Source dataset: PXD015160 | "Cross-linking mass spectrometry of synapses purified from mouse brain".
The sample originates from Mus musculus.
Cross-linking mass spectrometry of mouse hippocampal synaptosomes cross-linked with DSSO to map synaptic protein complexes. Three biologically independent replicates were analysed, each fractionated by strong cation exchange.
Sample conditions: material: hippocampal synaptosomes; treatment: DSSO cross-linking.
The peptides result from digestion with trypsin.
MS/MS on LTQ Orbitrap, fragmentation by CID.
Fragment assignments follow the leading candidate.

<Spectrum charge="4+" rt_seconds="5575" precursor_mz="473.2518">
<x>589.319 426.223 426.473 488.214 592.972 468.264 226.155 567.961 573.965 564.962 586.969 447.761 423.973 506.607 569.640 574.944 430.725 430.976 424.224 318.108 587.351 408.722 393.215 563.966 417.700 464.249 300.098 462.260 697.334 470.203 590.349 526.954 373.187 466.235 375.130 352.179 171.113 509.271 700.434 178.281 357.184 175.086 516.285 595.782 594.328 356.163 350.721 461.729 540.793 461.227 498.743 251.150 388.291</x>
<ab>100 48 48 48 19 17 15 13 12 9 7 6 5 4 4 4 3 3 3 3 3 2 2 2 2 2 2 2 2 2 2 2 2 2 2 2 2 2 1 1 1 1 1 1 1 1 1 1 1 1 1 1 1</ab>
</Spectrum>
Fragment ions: 587.35 y5, 700.43 y6 +L, 350.72 y6++, 447.76 y8++ +GH, 540.79 y10++ +GE, 589.32 y11++ +P, 393.22 y11+++, 468.26 y13+++ +PK, 506.61 y14+++ +D, 573.97 y15+++ +W(ox), 430.73 y15++++, 592.97 y16+++ +G, 171.11 b2 +LG, 373.19 b3 +W(ox), 488.21 b4 +D, 357.18 b6++ +PK, 498.74 b9++ +PGE, 595.78 b11++ +GH, 470.20 b4-H2O, 226.16 int. PK, 251.15 int. HL, 318.11 int. W(ox)D, 375.13 int. GW(ox)D, 509.27 int. PKPGE, 430.98 y15++++ isotope
Proposed sequence: LGW(ox)DPKPGEGHLDALLR (85%) / none of these (15%)
Modified residues: oxidation on W3
Formula: C85H132N24O25
Monoisotopic mass: 1888.9795 Da
Mass error: -0.8 ppm
Explained intensity: 60%
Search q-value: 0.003
Protein's organism: Mus musculus
Neutral mass: 1888.978 Da